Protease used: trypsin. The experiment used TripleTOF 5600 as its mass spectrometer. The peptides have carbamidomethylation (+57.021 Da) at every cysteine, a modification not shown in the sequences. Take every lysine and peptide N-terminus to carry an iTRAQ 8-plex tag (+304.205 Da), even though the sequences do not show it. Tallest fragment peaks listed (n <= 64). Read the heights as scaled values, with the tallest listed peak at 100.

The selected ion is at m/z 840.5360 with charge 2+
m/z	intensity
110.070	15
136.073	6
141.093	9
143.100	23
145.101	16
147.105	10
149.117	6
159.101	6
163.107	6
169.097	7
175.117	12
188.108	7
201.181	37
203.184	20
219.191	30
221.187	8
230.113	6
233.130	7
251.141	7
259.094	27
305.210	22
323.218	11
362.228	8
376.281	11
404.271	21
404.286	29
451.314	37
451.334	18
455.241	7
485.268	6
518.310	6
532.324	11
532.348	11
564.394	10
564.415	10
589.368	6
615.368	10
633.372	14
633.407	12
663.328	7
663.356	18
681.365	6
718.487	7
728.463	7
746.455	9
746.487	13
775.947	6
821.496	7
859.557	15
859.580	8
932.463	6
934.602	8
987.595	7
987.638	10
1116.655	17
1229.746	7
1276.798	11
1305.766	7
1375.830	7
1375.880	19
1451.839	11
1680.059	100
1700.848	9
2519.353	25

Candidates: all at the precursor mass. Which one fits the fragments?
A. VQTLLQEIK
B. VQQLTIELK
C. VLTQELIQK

Choose A, VQTLLQEIK.

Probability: 99%
Explained peaks:
376.281	a1
404.286	b1
451.314	y1
532.348	b2
564.394	y2
615.368	b3-H2O
728.463	b4-H2O
821.496	y4
859.557	b5
934.602	y5
987.595	b6
1116.655	b7
1229.746	b8
1276.798	y8
1680.059	precursor